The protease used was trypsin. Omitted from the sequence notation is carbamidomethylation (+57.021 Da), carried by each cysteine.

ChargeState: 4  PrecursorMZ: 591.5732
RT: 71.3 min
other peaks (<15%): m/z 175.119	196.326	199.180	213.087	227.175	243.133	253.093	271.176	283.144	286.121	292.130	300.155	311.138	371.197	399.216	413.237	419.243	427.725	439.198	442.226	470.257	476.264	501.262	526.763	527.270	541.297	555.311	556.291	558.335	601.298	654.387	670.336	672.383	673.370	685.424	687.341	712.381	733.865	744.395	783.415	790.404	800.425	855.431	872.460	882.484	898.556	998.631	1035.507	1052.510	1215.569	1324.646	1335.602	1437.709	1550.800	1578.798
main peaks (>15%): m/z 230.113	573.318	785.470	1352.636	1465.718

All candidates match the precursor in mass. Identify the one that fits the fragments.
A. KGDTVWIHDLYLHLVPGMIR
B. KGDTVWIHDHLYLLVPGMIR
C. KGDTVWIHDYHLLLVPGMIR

C, i.e. KGDTVWIHDYHLLLVPGMIR. Number of matched b and y ions: 12 for A, 14 for B and 16 for C.

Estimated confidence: high, 99%
Assignments: {"y1": 175.119, "int LL-CO": 199.180, "int LL": 227.175, "int HD": 253.093, "y2-NH3": 271.176, "b3-H2O": 283.144, "int PGM": 286.121, "y3": 419.243, "y4": 476.264, "b5": 501.262, "b9++": 526.763, "y5-NH3": 556.291, "y5": 573.318, "y6": 672.383, "b6": 687.341, "b7-NH3": 783.415, "y7": 785.470, "b7": 800.425, "y8": 898.556, "b9": 1052.510, "b10": 1215.569, "a11": 1324.646, "b11-NH3": 1335.602, "b11": 1352.636, "b12": 1465.718, "a13": 1550.800, "b13": 1578.798}
Probable second peptide in the scan: FYQADGNVLR [z=2] - b2 311.138, b3 439.198, y5 558.335, y7 744.395, y8 872.460